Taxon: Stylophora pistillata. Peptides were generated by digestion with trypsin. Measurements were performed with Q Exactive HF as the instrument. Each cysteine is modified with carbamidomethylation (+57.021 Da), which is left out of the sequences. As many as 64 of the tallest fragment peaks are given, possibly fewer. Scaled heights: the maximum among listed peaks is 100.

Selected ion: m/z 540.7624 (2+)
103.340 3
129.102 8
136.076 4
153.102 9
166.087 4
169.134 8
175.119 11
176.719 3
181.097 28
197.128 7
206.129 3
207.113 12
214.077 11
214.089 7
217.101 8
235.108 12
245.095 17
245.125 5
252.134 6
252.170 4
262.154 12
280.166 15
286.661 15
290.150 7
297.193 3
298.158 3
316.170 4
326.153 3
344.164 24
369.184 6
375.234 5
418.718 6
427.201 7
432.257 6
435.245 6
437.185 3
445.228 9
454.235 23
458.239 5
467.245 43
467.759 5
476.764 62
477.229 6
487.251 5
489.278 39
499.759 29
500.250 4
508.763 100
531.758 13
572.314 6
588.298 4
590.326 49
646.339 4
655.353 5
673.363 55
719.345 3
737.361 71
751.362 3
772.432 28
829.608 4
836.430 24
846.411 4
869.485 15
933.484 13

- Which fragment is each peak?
  175.119 y1+ +R, 262.154 y2+ +S, 375.234 y3+ +I, 432.257 y4+ +G, 489.278 y5+ +G, 590.326 y6+ +T, 737.361 y7+ +M[Oxidation], 369.184 y7++, 836.430 y8+ +V, 418.718 y8++, 933.484 y9+ +P, 467.245 y9++, 245.095 b2+ +M[Oxidation]P, 344.164 b3+ +V, 245.125 y2-NH3+, 572.314 y6-H2O+, 286.661 y6-H2O++, 673.363 y7-CH4SO+, 719.345 y7-H2O+, 772.432 y8-CH4SO+, 869.485 y9-CH4SO+, 435.245 y9-CH4SO++, 458.239 y9-H2O++, 181.097 b2-CH4SO+, 280.166 b3-CH4SO+, 326.153 b3-H2O+, 427.201 b4-CH4SO+, 217.101 a2+, 316.170 a3+, 508.763 precursor-CH4SO++, 531.758 precursor-H2O++, 169.134 PV-CO internal, 197.128 PV internal

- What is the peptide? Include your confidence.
  M[Oxidation]PVM[Oxidation]TGGISR
Estimated probability: 99%

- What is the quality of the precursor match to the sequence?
  Referenced to the computed m/z of 540.7625, the error is -0.1 ppm.

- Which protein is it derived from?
  Cystatin domain-containing protein (AWC38_SpisGene6626, A0A2B4SHT6), residues 1 to 10.

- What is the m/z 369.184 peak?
  What appears at m/z 369.184 is y7++, namely the last 7 residues (MTGGISR), charge 2+.